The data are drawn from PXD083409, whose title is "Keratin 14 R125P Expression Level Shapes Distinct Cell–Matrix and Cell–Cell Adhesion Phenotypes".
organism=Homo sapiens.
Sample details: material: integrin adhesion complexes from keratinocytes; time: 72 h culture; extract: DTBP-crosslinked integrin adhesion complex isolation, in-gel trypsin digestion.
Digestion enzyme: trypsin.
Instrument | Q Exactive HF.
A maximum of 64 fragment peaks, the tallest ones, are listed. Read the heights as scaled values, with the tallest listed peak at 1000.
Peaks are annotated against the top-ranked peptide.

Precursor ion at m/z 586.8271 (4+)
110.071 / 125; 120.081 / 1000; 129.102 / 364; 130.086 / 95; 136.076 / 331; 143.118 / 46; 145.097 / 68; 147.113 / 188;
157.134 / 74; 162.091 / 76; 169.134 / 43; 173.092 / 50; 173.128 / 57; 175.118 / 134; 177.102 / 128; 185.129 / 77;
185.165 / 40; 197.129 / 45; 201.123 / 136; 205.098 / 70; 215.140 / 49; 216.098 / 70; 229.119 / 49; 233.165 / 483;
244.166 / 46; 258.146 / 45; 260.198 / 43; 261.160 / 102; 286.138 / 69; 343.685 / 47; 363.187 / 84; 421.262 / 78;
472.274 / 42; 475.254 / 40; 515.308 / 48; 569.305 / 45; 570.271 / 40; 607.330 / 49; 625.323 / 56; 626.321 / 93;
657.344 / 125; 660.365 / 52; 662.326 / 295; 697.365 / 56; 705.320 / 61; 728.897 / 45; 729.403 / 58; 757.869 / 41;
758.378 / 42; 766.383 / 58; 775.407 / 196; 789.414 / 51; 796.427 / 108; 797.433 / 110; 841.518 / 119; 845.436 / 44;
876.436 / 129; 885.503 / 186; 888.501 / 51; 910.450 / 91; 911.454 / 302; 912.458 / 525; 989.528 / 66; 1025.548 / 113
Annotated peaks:
y1-H2O	129.102
y1-NH3	130.086
imm Y	136.076
y1	147.113
y2-NH3	258.146
y4	475.254
b11-H2O^2	657.344
b5	662.326
y13^2	728.897
y13^2+i	729.403
b6-NH3	758.378
b6	775.407
y8	885.503
b7	888.501
Possible peptides:
1. YNRLDIIETNVKPSILEAQK [90%]
PTMs: none
Precursor mass error: -0.2 ppm
Bonds covered: 6 of 19
Neutral mass: 2343.279 Da